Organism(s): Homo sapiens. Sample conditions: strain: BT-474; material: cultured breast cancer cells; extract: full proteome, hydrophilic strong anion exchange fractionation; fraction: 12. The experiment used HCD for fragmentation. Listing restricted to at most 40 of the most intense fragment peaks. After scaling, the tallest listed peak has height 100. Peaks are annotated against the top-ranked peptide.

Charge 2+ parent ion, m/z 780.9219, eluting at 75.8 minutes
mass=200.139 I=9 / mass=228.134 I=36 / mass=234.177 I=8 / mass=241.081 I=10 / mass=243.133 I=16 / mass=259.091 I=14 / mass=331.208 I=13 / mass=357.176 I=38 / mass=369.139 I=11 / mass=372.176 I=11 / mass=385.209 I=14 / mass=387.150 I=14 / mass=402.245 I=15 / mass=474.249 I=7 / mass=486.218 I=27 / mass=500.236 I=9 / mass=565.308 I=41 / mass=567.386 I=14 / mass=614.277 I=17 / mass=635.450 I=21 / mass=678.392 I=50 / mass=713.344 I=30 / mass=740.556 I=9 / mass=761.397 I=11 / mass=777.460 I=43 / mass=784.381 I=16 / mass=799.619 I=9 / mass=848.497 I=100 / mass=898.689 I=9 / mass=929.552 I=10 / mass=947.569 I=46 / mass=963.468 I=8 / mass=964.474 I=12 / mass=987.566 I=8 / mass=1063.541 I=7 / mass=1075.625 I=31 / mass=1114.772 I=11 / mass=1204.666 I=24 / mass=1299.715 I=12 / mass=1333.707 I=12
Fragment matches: 331.208 is y3; 402.245 is y4; 565.308 is y5; 678.392 is y6; 777.460 is y7; 848.497 is y8; 947.569 is y9; 1075.625 is y10; 1204.666 is y11; 1333.707 is y12; 228.134 is b2; 357.176 is b3; 486.218 is b4; 614.277 is b5; 713.344 is b6; 784.381 is b7; 200.139 is a2; 241.081 is internal-EE-H2O; 243.133 is internal-IE; 259.091 is internal-EE; 369.139 is internal-EEQ-H2O; 372.176 is internal-IEE; 387.150 is internal-EEQ; 500.236 is internal-IEEQ
Candidate: (+43.01)-AIEEQVAVIYAGVR
Confidence: almost certain
Chemical formula: C69H113N19O22 | Protein match: ATP synthase F(1) complex subunit alpha, mitochondrial (ATP5F1A, P25705) | Protein positions: 480-493 | Species: Homo sapiens | Measured neutral mass: 1559.829 Da | Order taken from the database: A1-I2, G12-R14